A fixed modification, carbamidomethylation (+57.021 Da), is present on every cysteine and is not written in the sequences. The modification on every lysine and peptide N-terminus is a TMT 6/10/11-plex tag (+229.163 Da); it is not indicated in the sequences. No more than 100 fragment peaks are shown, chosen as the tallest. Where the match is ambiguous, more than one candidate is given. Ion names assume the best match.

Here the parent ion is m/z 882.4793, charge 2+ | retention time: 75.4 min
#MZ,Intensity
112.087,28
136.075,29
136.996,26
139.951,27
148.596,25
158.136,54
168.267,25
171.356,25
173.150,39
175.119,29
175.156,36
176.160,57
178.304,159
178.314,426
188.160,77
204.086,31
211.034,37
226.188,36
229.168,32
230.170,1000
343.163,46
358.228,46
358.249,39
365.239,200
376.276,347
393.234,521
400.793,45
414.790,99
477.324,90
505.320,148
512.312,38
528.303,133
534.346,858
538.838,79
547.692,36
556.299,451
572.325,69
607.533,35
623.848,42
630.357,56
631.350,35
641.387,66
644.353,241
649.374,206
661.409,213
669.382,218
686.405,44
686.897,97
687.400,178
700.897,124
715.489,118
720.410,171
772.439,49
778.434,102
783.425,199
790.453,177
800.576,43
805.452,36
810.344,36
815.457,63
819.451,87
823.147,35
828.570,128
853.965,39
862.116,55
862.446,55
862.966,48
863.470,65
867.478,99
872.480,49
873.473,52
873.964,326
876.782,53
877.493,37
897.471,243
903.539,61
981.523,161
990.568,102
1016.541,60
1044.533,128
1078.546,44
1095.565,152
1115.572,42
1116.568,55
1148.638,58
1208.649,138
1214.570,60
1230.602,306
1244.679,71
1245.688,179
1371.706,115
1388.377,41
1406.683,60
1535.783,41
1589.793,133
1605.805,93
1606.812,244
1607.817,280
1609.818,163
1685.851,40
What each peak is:
m/z 376.276: y1
m/z 477.324: y2
m/z 534.346: y3
m/z 649.374: y4
m/z 720.410: y5
m/z 867.478: y6
m/z 981.523: y7
m/z 1095.565: y8
m/z 1208.649: y9
m/z 1371.706: y10
m/z 393.234: b1
m/z 556.299: b2
m/z 669.382: b3
m/z 783.425: b4
m/z 897.471: b5
m/z 1044.533: b6
m/z 1115.572: b7
m/z 1230.602: b8
m/z 1078.546: y8-NH3
m/z 365.239: a1
m/z 528.303: a2
m/z 641.387: a3
m/z 1016.541: a6
m/z 873.473: precursor-H2O 2+
m/z 873.964: precursor-NH3 2+
m/z 136.075: imm Y
m/z 230.170: intact tag
m/z 1116.568: b7 13C
Suggested sequence: YYLNNFADGTK
Conf.: 0.90
Modified residues: only the fixed ones
Calculated monoisotopic mass: 1762.9296 Da
Intensity explained: 53%
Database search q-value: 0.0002
Observed mass: 1762.944 Da

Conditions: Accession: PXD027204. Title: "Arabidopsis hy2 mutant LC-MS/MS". Organism of origin: Arabidopsis thaliana. The study asks how the phytochromobilin synthase gene HY2 takes part in the salt stress response of Arabidopsis. Seedlings of wild type (Col-4) and the hy2 mutant were treated with 200 mM NaCl or water (mock) for 5 h. Proteins were compared by TMT6-labelled quantitative proteomics with peptide pre-fractionation. Sample details: strain: Col-4; material: seedlings; genotype: wild type; medium: half-strength Murashige and Skoog, 1% sucrose, agar; fraction: 5. Enzyme used for proteolysis: trypsin. For these measurements the instrument was Orbitrap Fusion Lumos and fragmentation was done by HCD.